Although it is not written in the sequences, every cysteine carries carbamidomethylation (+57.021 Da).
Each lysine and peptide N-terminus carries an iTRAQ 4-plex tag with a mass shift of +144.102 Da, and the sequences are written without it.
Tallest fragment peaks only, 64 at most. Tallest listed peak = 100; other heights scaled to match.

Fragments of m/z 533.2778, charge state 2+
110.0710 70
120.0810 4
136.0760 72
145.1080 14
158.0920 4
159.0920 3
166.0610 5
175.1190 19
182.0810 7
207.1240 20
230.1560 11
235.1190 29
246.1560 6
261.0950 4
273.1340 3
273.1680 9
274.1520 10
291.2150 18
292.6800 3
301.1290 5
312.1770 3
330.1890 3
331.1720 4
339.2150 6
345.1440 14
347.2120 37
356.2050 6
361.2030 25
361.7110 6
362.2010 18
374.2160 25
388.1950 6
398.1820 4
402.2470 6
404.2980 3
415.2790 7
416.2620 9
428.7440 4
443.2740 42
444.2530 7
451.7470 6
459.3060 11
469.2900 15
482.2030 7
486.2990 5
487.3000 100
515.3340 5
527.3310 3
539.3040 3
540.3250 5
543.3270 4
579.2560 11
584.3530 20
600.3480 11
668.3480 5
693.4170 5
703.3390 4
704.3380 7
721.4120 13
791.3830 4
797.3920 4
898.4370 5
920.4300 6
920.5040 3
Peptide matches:
  QTIPHYY [0.98]
PTMs: only the fixed ones | Molecular formula: C48[13C]3H72N11[15N]O13 | Backbone bonds with an ion: 6 of 6 | Source protein: Dihydrolipoyllysine-residue acetyltransferase component of pyruvate dehydrogenase complex, mitochondrial (Dlat, Q8BMF4) | Protein positions: 436-442 | Taxon: Mus musculus | Termini: one end was not made by the enzyme | Order not fixed by the main ion series: none
Peak assignments:
110.0710,immonium H
136.0760,immonium Y
145.1080,intact tag
182.0810,y1
207.1240,internal PH-CO
235.1190,internal PH
273.1340,internal HY-CO
273.1680,b1
301.1290,internal HY
345.1440,y2
356.2050,b2-H2O
374.2160,b2
388.1950,y6-H2O++
398.1820,internal PHY
459.3060,a3
469.2900,b3-H2O
482.2030,y3
487.3000,b3
579.2560,y4
584.3530,b4
693.4170,a5
721.4120,b5

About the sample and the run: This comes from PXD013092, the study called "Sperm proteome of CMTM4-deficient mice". Sample: Mus musculus. Experimental condition: material: sperm; itraq mix: Cmtm4 knockout and wild type. The protein sample was treated with trypsin for digestion. Spectra were acquired on Q Exactive.